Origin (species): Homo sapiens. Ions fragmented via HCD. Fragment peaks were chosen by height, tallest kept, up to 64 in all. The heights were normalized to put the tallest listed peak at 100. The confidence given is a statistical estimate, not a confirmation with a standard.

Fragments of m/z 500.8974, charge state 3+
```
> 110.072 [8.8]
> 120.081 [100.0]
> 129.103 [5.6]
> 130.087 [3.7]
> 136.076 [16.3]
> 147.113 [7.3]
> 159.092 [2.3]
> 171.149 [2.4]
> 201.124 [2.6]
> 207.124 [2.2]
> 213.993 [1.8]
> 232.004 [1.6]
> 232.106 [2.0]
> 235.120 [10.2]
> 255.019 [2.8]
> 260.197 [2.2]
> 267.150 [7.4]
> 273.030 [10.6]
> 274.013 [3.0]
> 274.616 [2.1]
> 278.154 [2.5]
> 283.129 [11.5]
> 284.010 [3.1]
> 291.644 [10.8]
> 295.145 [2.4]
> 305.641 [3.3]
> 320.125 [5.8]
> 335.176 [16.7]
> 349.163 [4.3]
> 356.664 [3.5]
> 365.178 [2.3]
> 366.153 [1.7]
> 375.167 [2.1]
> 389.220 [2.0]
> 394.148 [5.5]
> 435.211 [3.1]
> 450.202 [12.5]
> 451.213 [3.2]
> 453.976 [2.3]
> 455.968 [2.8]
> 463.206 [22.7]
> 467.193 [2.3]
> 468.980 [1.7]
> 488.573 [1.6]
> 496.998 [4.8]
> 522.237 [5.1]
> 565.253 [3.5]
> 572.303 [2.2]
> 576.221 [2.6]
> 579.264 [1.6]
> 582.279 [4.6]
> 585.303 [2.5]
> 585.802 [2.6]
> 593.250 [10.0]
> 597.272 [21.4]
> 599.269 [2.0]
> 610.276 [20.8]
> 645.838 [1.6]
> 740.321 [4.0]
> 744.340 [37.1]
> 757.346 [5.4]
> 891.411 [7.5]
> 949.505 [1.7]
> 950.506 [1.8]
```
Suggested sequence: PHNNFFFFDGMK
Confidence in the match: 99%
Mods: none
Monoisotopic mass: 1499.6656 Da
Precursor mass error: +3.2 ppm
Share of listed intensity explained: 72%
Protein: SUMO-activating enzyme subunit 1 (SAE1, Q9UBE0)
Location: 324-335
Identified fragments:
```
> 110.072 [8.8] <H immonium>
> 120.081 [100.0] <F immonium>
> 129.103 [5.6] <y1-H2O>
> 130.087 [3.7] <y1-NH3>
> 136.076 [16.3] <?>
> 147.113 [7.3] <y1>
> 159.092 [2.3] <?>
> 171.149 [2.4] <?>
> 201.124 [2.6] <?>
> 207.124 [2.2] <a2>
> 213.993 [1.8] <?>
> 232.004 [1.6] <?>
> 232.106 [2.0] <b4^2>
> 235.120 [10.2] <b2>
> 255.019 [2.8] <?>
> 260.197 [2.2] <?>
> 267.150 [7.4] <int FF-CO>
> 273.030 [10.6] <?>
> 274.013 [3.0] <?>
> 274.616 [2.1] <?>
> 278.154 [2.5] <y2>
> 283.129 [11.5] <?>
> 284.010 [3.1] <?>
> 291.644 [10.8] <?>
> 295.145 [2.4] <int FF>
> 305.641 [3.3] <b5^2>
> 320.125 [5.8] <int FDG>
> 335.176 [16.7] <y3>
> 349.163 [4.3] <b3>
> 356.664 [3.5] <?>
> 365.178 [2.3] <?>
> 366.153 [1.7] <int HNN>
> 375.167 [2.1] <?>
> 389.220 [2.0] <?>
> 394.148 [5.5] <?>
> 435.211 [3.1] <a4>
> 450.202 [12.5] <y4>
> 451.213 [3.2] <?>
> 453.976 [2.3] <?>
> 455.968 [2.8] <?>
> 463.206 [22.7] <b4>
> 467.193 [2.3] <int FFDG>
> 468.980 [1.7] <?>
> 488.573 [1.6] <?>
> 496.998 [4.8] <?>
> 522.237 [5.1] <?>
> 565.253 [3.5] <?>
> 572.303 [2.2] <?>
> 576.221 [2.6] <?>
> 579.264 [1.6] <y5-H2O>
> 582.279 [4.6] <a5>
> 585.303 [2.5] <?>
> 585.802 [2.6] <?>
> 593.250 [10.0] <b5-NH3>
> 597.272 [21.4] <y5>
> 599.269 [2.0] <?>
> 610.276 [20.8] <b5>
> 645.838 [1.6] <?>
> 740.321 [4.0] <b6-NH3>
> 744.340 [37.1] <y6>
> 757.346 [5.4] <b6>
> 891.411 [7.5] <y7>
> 949.505 [1.7] <?>
> 950.506 [1.8] <?>
```